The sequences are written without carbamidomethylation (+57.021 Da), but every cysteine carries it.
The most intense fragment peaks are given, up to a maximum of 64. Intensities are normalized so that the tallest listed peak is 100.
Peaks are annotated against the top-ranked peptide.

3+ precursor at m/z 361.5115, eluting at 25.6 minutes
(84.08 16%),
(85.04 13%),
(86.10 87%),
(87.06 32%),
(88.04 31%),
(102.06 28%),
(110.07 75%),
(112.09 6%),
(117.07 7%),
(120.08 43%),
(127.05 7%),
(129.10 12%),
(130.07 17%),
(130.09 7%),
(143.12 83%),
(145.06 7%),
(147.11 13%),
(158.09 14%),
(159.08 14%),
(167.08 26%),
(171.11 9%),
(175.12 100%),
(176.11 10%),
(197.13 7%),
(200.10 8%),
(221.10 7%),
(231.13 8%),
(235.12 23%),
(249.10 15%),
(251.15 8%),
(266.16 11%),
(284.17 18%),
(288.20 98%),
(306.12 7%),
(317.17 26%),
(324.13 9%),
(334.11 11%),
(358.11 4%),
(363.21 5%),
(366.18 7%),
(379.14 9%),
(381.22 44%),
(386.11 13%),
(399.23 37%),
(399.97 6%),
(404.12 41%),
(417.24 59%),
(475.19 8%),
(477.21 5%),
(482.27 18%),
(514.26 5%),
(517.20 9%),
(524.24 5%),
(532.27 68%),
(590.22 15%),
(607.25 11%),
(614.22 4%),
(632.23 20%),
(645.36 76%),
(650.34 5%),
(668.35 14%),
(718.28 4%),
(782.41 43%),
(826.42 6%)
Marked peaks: 86.10 imm(L/I); 87.06 a(1); 88.04 imm(D); 102.06 imm(E); 110.07 imm(H); 112.09 imm(R-NH3); 158.09 y(1)-NH3; 175.12 y(1); 251.15 internal HL; 288.20 y(2); 306.12 internal GEH-H2O; 324.13 internal GEH; 366.18 internal HLD; 399.23 y(3)-H2O; 417.24 y(3); 514.26 y(4)-H2O; 532.27 y(4); 645.36 y(5); 782.41 y(6)
Suggested sequence: NGEHLDEIR, 98%
Cleavages seen: 6 of 8 | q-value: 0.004 | Measured neutral mass: 1081.513 Da | Order not shown by the fragments: N1-E3
Probably mixed in: AVSGTWTPHK, 3+, precursor 361.86. Ions: 147.11 y(1); 171.11 b(2); 284.17 y(2); 381.22 y(3); 482.27 y(4); 668.35 y(5); 826.42 y(7)

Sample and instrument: The analysed material came from Schistosoma mansoni. Experimental condition: material: esophageal fragment of adult worm; time: adult, 45 days after mouse infection. Protease: trypsin. The instrument was Q Exactive HF.